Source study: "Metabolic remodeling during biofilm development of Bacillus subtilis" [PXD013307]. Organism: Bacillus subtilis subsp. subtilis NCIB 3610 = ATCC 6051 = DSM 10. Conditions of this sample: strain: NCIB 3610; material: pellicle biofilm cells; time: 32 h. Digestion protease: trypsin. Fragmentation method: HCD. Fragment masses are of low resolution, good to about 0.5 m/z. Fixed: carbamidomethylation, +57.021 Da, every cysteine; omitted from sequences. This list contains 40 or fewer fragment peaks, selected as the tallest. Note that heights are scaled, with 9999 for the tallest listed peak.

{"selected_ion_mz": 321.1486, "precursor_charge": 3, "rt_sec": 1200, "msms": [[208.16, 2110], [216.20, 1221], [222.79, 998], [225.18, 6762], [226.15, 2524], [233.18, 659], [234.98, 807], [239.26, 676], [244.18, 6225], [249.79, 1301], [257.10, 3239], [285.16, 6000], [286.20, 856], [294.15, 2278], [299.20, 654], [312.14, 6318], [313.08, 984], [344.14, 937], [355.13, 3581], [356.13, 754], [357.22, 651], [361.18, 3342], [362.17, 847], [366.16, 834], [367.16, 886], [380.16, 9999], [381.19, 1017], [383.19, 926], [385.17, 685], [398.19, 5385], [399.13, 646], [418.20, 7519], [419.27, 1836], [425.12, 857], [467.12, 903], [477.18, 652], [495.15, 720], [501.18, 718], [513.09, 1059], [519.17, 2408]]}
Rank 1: SHSMTGWR
Estimated confidence: high
Elemental formula: C40H60N14O12S
Labelled peaks:
b(2)	225.18
b(3)	312.14
y(2)-NH3	344.14
y(2)	361.18
y(2) isotope	362.17
b(7)-H2O^2	385.17
y(3)	418.20
y(3) isotope	419.27
b(4)-H2O	425.12
y(4)	519.17